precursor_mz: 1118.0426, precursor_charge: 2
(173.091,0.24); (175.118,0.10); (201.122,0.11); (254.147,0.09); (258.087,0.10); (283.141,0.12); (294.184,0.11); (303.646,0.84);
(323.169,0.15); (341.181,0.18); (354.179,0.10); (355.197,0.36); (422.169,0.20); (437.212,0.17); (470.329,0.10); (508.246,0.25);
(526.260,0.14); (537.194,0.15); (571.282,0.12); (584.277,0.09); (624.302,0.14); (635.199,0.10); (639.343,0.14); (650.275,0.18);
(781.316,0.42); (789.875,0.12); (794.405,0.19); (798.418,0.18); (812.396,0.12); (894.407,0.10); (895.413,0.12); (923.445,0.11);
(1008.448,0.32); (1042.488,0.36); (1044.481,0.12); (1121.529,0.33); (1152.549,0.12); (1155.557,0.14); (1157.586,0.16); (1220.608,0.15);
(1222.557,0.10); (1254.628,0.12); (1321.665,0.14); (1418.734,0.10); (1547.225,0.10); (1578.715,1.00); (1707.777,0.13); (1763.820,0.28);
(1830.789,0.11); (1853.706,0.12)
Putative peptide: TALSVGGAPC[+57.0215]TVLNIMLDC[+57.0215]DK
Estimated probability: 0.99
Other candidates: none
Modifications: carbamidomethylation on C10 and carbamidomethylation on C19 | Chemical formula: C93H159N25O32S3 | Theoretical neutral mass: 2234.0745 Da | Precursor error: -1.7 ppm | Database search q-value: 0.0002 | Observed mass: 2234.071 Da
Peaks accounted for: {"y3": 422.17, "y4": 537.19, "y5": 650.28, "y6": 781.32, "y7": 894.41, "y8": 1008.45, "y9": 1121.53, "y10": 1220.61, "y11": 1321.67, "y13": 1578.72, "y13²⁺": 789.88, "y16": 1763.82, "b2": 173.09, "y17-NH3²⁺": 923.45, "b4-H2O": 355.20, "b8-H2O": 639.34, "internal LS": 201.12, "internal PC[+57.0215]": 258.09, "internal GGAP": 283.14}

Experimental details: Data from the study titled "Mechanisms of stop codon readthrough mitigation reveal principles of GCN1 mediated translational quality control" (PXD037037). Species in the dataset: Caenorhabditis elegans and Homo sapiens. Peptides were generated by digestion with trypsin. Acquired on Q Exactive HF with HCD.